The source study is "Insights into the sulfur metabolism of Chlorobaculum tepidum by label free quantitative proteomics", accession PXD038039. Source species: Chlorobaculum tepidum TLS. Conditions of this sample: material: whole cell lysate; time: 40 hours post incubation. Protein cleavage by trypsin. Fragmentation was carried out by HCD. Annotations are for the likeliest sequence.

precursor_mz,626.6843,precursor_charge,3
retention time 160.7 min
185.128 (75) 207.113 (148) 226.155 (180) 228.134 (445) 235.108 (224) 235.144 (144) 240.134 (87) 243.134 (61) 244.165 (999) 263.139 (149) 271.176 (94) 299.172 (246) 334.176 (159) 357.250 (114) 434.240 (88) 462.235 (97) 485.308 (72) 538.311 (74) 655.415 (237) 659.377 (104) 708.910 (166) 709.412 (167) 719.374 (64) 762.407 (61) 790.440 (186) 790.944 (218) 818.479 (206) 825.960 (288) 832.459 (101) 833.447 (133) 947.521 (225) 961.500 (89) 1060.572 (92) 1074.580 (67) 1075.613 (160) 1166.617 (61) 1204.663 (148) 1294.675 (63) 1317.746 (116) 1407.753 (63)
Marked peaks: 244.165 (y2 +PK); 357.250 (y3 +I); 485.308 (y4 +Q); 655.415 (y6 +GI); 818.479 (y7 +Y); 947.521 (y8 +E); 1075.613 (y9 +K); 538.311 (y9++); 1204.663 (y10 +E); 1317.746 (y11 +L); 659.377 (y11++); 708.910 (y12++ +V); 790.440 (y13++ +Y); 825.960 (y14++ +A); 228.134 (b3 +GGI); 299.172 (b4 +A); 462.235 (b5 +Y); 1060.572 (b10); 226.155 (y2-H2O); 271.176 (a4); 434.240 (a5); 185.128 (internal IA); 207.113 (internal AY-CO); 235.108 (internal AY); 235.144 (internal YV-CO); 243.134 (internal LE); 263.139 (internal YV); 334.176 (internal AYV); 709.412 (y12++ M+1); 790.944 (y13++ M+1)
Sequence: GGIAYVLEKEYGIQIPK
Confidence in the match: 99%
Modified residues: none | Cleavages seen: 12 of 16 | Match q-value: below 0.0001 | Protein match: 2-isopropylmalate synthase (leuA-2, Q8KAP9) | Protein positions: 386-402 | Precursor neutral mass: 1877.031 Da